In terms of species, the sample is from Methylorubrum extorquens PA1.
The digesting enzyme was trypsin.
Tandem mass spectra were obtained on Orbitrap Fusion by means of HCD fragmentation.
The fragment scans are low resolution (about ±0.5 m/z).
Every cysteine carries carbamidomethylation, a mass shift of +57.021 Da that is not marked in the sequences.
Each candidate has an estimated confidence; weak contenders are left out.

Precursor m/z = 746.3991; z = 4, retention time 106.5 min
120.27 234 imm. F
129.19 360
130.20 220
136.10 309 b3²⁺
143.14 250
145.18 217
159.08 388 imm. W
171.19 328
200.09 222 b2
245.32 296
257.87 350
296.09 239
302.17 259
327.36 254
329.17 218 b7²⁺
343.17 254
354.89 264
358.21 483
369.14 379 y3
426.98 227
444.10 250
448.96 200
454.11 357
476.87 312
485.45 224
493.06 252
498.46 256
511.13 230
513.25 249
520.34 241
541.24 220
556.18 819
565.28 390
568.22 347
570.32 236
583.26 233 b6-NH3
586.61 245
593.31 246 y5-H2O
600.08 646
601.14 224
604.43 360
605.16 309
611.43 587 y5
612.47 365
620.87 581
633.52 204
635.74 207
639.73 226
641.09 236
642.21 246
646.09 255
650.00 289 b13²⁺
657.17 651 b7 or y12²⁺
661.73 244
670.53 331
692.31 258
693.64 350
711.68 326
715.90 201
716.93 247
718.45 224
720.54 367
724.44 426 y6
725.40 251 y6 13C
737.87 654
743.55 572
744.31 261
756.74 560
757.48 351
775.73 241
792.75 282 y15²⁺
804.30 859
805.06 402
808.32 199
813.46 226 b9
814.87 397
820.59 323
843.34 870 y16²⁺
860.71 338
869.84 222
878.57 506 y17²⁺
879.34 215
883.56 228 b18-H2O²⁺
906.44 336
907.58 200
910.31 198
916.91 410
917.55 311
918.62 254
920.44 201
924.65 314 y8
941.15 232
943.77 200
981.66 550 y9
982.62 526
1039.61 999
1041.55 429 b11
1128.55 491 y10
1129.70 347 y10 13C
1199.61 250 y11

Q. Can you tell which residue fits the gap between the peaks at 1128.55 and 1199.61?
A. Observed difference: 71.06. Matching residue: alanine (A). Residue mass: 71.04.

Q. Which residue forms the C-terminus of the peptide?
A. R, that is, arginine.

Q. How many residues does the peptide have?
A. 29 amino acid residues.

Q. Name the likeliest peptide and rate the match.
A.
1. AKAVETGVGIDWATAEALAFGSLLIEGHR | near certain, 99%